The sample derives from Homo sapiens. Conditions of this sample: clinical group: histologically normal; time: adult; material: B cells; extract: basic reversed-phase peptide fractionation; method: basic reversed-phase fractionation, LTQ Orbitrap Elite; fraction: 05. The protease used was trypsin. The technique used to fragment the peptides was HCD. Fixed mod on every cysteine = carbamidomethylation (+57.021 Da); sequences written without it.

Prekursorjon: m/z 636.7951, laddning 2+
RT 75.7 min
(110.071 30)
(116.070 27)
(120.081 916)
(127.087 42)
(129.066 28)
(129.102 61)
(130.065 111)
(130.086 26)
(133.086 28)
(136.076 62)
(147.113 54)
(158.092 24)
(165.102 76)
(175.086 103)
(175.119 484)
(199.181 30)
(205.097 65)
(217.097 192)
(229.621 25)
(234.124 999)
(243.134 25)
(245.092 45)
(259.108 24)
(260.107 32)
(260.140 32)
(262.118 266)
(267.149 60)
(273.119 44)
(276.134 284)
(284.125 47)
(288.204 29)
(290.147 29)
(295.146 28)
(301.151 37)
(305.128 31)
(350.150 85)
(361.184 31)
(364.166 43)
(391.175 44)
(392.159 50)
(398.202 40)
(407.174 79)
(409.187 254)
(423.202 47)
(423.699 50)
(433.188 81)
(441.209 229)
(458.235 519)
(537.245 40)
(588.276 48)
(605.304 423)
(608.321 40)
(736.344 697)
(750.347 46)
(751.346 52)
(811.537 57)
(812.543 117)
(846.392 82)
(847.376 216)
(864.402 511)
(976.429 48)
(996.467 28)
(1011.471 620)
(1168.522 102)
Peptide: NFFQMFPADR
Match probability: 99%
Mods: none
Elemental formula: C59H81N15O15S
Calculated monoisotopic mass: 1271.5757 Da
Mass error: -0.1 ppm
Source protein: 1-phosphatidylinositol 4,5-bisphosphate phosphodiesterase beta-2 (PLCB2, Q00722)
Location: 169-178
Species: Homo sapiens
Measured neutral mass: 1271.576 Da
Matched peaks: immonium F at 120.081; y1-NH3 at 158.092; y1 at 175.119; a2 at 234.124; b2-NH3 at 245.092; int. QM at 260.107; b2 at 262.118; int. FF-CO at 267.149; y2-NH3 at 273.119; int. FQ at 276.134; int. PAD at 284.125; y2 at 290.147; int. FF at 295.146; y3 at 361.184; b3-H2O at 391.175; b3-NH3 at 392.159; int. FQM at 407.174; b3 at 409.187; int. FFQ at 423.202; y7-H2O++ at 423.699; y4-NH3 at 441.209; y4 at 458.235; b4 at 537.245; y5-NH3 at 588.276; y5 at 605.304; y6 at 736.344; y7-H2O at 846.392; y7-NH3 at 847.376; y7 at 864.402; y8 at 1011.471